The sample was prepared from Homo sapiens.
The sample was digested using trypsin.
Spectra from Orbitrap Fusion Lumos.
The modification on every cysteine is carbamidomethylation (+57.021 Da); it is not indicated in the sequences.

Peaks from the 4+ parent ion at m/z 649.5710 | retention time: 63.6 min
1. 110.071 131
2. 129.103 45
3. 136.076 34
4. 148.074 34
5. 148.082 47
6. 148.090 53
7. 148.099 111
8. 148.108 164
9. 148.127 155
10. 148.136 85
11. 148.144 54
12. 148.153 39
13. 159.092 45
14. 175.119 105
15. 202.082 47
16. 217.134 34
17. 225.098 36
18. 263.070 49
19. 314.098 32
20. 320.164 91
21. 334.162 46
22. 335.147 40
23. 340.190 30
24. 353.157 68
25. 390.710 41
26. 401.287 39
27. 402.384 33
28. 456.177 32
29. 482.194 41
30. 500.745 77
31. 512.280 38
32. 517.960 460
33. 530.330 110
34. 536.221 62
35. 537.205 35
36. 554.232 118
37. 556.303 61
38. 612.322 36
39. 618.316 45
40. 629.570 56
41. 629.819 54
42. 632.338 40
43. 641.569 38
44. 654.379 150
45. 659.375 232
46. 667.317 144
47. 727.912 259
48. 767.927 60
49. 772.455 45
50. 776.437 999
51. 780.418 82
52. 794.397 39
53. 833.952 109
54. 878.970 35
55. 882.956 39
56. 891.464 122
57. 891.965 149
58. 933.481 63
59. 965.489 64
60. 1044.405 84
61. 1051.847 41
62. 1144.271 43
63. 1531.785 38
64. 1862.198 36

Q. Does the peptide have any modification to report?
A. Yes, the peptide bears oxidation on M7.

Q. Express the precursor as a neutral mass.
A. By the relation M = (m/z − 1.00728) × 4, M is 2594.255 Da.

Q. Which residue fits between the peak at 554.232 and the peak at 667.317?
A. The separation is 113.085, consistent with leucine or isoleucine (L/I) at residue mass 113.084.

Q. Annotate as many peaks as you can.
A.
- y1 +R, 175.12
- y3 +LL, 401.29
- y4 +E, 530.33
- y5 +E, 659.38
- y6 +I, 772.46
- y10^2, 654.38
- y11^2 +F, 727.91
- y12^2 +P, 776.44
- y12^3, 517.96
- y13^2 +D, 833.95
- y13^3, 556.30
- y14^2 +D, 891.46
- b3 +TNH, 353.16
- b5 +SN, 554.23
- b6 +I, 667.32
- b6^2, 334.16
- b9 +M(ox)DD, 1044.41
- y12-NH3^2, 767.93
- y14-NH3^2, 882.96
- b3-H2O, 335.15
- b5-H2O, 536.22
- b5-NH3, 537.21
- internal SN, 202.08
- internal HS, 225.10
- internal M(ox)D, 263.07
- internal PFIREH, 780.42
- Imm-H, 110.07
- y14^2 M+1, 891.97

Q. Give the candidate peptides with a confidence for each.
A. {"TNHSNIM(ox)DDPFIREHIEELLR": "confident"}